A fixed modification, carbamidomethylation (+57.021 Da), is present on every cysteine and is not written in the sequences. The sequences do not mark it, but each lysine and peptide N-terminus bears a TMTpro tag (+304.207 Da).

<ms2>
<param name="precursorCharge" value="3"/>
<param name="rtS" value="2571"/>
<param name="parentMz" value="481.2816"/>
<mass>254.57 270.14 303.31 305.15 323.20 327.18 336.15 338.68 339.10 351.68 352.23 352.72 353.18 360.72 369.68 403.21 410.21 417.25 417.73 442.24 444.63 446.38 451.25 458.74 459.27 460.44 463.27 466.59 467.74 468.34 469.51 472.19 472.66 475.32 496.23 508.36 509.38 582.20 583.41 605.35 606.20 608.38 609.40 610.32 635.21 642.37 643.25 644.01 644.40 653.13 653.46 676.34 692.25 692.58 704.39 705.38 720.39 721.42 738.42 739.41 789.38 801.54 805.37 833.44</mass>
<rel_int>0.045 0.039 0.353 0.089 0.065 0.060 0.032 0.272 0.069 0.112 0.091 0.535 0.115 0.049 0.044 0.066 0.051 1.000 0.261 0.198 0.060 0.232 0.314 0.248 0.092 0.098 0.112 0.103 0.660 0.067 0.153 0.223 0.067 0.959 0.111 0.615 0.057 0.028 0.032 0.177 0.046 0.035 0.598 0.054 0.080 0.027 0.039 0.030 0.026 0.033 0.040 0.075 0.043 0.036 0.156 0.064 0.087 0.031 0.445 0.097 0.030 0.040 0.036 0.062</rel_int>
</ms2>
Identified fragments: {"b4(2+)": 417.25, "parent-H2O(3+)": 475.32, "b5(2+)": 467.74, "y2": 508.36, "y3": 609.40, "b3(2+)": 352.72, "y4": 738.42, "b2(2+)": 303.31, "y1": 451.25, "b5-H2O(2+)": 458.74, "b1": 442.24, "b2": 605.35, "b3": 704.39, "b6(2+)": 496.23, "y4 13C": 739.41, "y3(2+)": 305.15, "y4-H2O": 720.39, "b3 13C": 705.38, "b4": 833.44, "y2 13C": 509.38, "y3 13C": 610.32, "b2 13C": 606.20, "y4(2+)": 369.68}
Top hit: HYVETGK
Assignment confidence: confident, 99%
Monoisotopic mass: 1440.8222 Da
Cleavages seen: 6 of 6
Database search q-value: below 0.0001
Protein match: Putative restriction endonuclease domain-containing protein (KY5_4164, A0A291QC35)
Protein's organism: Streptomyces formicae
Precursor neutral mass: 1440.823 Da

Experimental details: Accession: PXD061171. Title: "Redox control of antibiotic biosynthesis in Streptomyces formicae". Taxon: Streptomyces formicae. Sample conditions: material: whole-cell biomass; medium: SFM agar; time: 5 days growth. Protein cleavage by trypsin. How were the spectra acquired? On Orbitrap Eclipse, using CID. Fragment m/z values are accurate only to about 0.5.